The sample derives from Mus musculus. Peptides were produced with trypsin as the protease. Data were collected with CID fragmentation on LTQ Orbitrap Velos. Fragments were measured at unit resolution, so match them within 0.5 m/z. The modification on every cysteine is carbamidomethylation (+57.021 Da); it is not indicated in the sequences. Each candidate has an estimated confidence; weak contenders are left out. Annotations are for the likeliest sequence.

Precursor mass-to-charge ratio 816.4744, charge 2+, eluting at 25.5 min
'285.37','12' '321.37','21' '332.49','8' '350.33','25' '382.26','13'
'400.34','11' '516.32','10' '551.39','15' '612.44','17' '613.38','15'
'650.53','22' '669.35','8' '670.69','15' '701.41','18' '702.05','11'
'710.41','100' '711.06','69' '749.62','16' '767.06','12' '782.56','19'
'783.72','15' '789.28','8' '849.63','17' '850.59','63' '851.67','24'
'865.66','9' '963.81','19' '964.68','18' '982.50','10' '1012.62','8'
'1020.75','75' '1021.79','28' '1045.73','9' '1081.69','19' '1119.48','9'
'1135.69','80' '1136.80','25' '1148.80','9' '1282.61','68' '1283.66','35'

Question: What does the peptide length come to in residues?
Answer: 14 residues long.

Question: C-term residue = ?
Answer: Arginine (R).

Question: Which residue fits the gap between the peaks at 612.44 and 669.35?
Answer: The gap is 56.91, which matches glycine (G), residue mass 57.02.

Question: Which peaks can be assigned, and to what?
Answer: 321.37 y2; 551.39 y4; 650.53 y5; 749.62 y6; 850.59 y7; 963.81 y8; 1020.75 y9; 1135.69 y10; 710.41 y12++; 767.06 y13++; 350.33 b3; 612.44 b5; 669.35 b6; 782.56 b7; 1081.69 b10; 332.49 b3-H2O; 865.66 b8-H2O; 851.67 y7 isotope; 1021.79 y9 isotope; 1136.80 y10 isotope

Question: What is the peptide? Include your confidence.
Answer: VLHFDGITVVTEK(+8)R(+10) (secure)

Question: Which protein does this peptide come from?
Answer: Methylcytosine dioxygenase TET1 (Tet1, Q3URK3), residues 1310 to 1323.

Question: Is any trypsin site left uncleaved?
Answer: No missed sites.

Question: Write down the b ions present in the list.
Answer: b3, b5, b6, b7 and b10.

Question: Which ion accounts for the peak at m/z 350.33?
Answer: mz=350.33; ion=b3; description=the first 3 residues (VLH), charge 1+